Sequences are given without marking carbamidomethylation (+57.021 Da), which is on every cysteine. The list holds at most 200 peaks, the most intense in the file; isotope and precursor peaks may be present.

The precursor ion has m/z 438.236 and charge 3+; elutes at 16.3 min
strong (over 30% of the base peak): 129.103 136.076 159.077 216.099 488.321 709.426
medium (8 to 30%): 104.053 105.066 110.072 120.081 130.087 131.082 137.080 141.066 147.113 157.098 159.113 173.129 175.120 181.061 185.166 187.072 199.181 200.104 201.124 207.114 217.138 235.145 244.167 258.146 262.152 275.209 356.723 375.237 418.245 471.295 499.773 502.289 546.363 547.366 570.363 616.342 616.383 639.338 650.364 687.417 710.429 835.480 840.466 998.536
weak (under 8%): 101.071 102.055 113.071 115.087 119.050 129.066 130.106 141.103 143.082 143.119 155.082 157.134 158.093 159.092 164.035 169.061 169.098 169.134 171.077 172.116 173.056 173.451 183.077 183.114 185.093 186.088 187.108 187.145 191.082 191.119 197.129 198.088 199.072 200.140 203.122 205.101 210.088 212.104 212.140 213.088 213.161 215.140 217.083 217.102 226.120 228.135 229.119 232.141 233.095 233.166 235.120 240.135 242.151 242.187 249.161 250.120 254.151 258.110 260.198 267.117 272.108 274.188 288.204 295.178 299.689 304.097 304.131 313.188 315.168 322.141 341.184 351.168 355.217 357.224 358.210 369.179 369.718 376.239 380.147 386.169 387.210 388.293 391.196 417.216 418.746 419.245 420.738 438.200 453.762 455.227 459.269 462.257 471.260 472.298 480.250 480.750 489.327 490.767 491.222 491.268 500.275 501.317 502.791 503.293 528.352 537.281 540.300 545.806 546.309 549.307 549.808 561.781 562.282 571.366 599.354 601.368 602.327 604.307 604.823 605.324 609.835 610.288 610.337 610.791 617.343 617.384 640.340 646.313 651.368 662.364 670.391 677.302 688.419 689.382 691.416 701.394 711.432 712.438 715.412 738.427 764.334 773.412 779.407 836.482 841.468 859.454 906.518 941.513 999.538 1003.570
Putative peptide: SQVGTMYGTLKK (prob. 0.99)
PTMs: none
Monoisotopic mass: 1311.6857 Da
Backbone bonds with an ion: 9 of 11
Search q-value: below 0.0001
Precursor neutral mass: 1311.686 Da
Annotated peaks: 147.11 [y1]; 275.21 [y2]; 388.29 [y3]; 546.36 [y5]; 709.43 [y6]; 355.22 [y6++]; 840.47 [y7]; 420.74 [y7++]; 941.51 [y8]; 471.26 [y8++]; 998.54 [y9]; 499.77 [y9++]; 549.31 [y10++]; 216.10 [b2]; 315.17 [b3]; 129.10 [y1-H2O]; 130.09 [y1-NH3]; 528.35 [y5-H2O]; 691.42 [y6-H2O]; 462.26 [y8-H2O++]; 490.77 [y9-H2O++]; 540.30 [y10-H2O++]; 604.82 [y11-NH3++]; 198.09 [b2-H2O]; 199.07 [b2-NH3]; 455.23 [b5-H2O]; 240.14 [internal VGT-H2O]; 258.15 [internal VGT]; 304.13 [internal YGT-H2O]; 322.14 [internal YGT]; 101.07 [imm. Q]; 104.05 [imm. M]; 136.08 [imm. Y]; 130.11 [y1-H2O iso1]; 137.08 [imm. Y iso1]; 217.10 [b2 iso1]; 491.27 [y9-H2O++ iso1]; 500.28 [y9++ iso1]; 547.37 [y5 iso1]; 549.81 [y10++ iso1]; 605.32 [y11-NH3++ iso1]; 710.43 [y6 iso1]; 711.43 [y6 iso2]; 841.47 [y7 iso1]; 999.54 [y9 iso1]

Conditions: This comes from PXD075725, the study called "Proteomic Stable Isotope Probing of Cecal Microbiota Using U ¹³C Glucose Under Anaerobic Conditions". Experimental condition: organism: mouse cecal microbiota; treatment: 100% U-13C glucose labelling; medium: deoxygenated M9 medium with 0.3 g/L sodium thioglycolate; setting: anaerobic incubation. The proteins underwent trypsin digestion. Peptides were fragmented with HCD and the spectra were recorded on Orbitrap Fusion Lumos.